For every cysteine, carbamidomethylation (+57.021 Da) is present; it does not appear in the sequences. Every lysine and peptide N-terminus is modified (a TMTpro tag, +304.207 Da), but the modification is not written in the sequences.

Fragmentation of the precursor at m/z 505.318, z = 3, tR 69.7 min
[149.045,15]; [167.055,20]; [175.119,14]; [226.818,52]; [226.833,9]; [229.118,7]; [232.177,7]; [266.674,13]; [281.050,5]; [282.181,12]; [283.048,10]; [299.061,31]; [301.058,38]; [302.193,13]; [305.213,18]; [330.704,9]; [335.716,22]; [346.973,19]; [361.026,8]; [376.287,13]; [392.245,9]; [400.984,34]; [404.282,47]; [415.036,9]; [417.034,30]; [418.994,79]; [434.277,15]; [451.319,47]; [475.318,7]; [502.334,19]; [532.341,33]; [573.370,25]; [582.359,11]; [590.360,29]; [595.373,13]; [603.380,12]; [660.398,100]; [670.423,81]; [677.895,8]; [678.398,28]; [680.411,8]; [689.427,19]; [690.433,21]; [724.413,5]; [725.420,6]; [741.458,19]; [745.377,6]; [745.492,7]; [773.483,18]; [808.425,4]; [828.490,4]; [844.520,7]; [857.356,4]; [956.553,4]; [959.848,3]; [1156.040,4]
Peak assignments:
  175.119 y1 +R
  502.334 y4 +LIT
  573.370 y5 +A
  670.423 y6 +P
  335.716 y6(2+)
  741.458 y7 +A
  404.282 b1 +V
  532.341 b2 +Q
  603.380 b3 +A
  660.398 b4 +G
  773.483 b5 +L
  844.520 b6 +A
  376.287 a1
  745.492 a5
  282.181 int(LAP)
  305.213 whole tag
Best candidate: VQAGLAPALITR - 0.99
Mods: only the fixed ones | Elemental formula: C62[13C]7H121N17[15N]2O18 | Share of listed intensity explained: 40% | Backbone bonds with an ion: 9 of 11 | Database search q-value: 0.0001 | Stretches of unproven order: L9-T11

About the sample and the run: The protease used was trypsin. Source instrument: Orbitrap Fusion Lumos.